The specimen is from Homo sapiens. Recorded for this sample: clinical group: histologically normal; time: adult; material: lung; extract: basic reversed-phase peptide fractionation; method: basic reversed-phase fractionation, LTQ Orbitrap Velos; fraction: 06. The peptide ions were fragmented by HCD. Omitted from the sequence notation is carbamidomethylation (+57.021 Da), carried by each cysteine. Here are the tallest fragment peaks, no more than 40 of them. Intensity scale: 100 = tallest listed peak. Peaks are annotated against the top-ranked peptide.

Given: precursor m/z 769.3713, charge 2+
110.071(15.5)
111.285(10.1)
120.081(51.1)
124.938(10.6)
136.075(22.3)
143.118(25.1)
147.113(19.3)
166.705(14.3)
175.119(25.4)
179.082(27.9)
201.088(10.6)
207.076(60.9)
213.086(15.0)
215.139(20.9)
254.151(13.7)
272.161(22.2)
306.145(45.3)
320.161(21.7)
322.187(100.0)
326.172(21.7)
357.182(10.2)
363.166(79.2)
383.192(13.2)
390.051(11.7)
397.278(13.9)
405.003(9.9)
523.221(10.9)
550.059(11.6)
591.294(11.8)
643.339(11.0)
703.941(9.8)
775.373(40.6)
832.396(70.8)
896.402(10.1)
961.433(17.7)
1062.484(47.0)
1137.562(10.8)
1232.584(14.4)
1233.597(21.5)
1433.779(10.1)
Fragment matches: {"F immonium": 120.081, "Y immonium": 136.075, "y(1)": 175.119, "a(1)": 179.082, "b(1)": 207.076, "internal LT": 215.139, "internal GLT-H2O": 254.151, "internal GLT": 272.161, "b(2)": 306.145, "y(2)": 322.187, "b(3)": 363.166, "y(5)": 591.294, "y(7)": 775.373, "y(8)": 832.396, "y(9)": 961.433, "y(10)": 1062.484, "y(12)": 1232.584, "y(12) 13C": 1233.597}
Putative peptide: [+43.0058]-YVGLTEGPSPGDFR
Conf.: 0.99
Explained intensity: 70%
Cleavages seen: 10 of 13
Order not fixed by the main ion series: P8-S9, P10-D12